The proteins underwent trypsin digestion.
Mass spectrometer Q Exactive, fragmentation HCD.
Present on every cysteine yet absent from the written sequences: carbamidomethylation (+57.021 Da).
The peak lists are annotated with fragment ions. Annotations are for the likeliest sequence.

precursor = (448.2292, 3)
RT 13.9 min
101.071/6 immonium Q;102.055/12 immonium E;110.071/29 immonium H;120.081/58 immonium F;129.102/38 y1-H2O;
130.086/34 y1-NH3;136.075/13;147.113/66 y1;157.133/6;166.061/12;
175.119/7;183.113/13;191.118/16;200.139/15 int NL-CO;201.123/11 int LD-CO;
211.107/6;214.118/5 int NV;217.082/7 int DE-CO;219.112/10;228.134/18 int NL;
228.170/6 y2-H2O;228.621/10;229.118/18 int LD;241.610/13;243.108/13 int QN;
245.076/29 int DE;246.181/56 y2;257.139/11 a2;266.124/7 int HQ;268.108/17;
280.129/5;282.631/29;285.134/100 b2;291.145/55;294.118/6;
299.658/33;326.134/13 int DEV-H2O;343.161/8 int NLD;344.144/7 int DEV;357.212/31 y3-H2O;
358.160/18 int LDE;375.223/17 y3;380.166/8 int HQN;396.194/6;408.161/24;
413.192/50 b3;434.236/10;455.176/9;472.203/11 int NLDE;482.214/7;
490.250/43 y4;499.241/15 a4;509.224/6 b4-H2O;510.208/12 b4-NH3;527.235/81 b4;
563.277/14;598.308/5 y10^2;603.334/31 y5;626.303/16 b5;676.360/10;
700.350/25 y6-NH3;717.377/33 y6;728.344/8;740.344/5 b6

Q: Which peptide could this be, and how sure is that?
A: FHQNVNLDEVK (almost certain, 99%)

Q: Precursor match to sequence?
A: The calculated value is m/z 448.2298, and the resulting error is -1.4 ppm.

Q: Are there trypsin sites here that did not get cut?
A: No missed cleavages.

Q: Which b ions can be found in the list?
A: b2, b3, b4, b5 and b6.